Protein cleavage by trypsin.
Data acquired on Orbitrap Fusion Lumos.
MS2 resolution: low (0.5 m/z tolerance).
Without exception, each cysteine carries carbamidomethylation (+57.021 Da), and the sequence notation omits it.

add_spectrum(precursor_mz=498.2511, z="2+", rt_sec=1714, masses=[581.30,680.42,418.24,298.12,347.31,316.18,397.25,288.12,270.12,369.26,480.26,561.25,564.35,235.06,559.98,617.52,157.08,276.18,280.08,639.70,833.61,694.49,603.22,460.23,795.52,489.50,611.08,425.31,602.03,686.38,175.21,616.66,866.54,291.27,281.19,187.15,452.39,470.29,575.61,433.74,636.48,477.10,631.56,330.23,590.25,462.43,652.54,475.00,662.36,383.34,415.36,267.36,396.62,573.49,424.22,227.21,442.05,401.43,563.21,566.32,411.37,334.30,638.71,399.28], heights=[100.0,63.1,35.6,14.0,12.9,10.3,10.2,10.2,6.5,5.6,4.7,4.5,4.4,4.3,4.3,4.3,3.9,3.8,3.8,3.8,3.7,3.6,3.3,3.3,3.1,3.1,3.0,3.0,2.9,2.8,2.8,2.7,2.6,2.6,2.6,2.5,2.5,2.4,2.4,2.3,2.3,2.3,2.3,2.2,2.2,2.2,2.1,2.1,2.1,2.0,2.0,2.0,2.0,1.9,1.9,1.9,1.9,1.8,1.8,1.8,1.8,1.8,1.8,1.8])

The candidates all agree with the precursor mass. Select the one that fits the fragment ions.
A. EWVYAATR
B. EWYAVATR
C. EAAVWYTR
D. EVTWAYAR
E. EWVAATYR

Chosen: A (EWVYAATR). Matched b and y fragment ions: 11 for A, 7 for B, 5 for C, 5 for D and 8 for E.

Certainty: 99%
Annotated peaks: 157.08 -> y1-18, 175.21 -> y1, 276.18 -> y2, 288.12 -> a2, 298.12 -> b2-18, 316.18 -> b2, 330.23 -> y3-17, 347.31 -> y3, 397.25 -> b3-18, 415.36 -> b3, 418.24 -> y4, 433.74 -> y7^2, 564.35 -> y5-17, 581.30 -> y5, 662.36 -> y6-18, 680.42 -> y6, 866.54 -> y7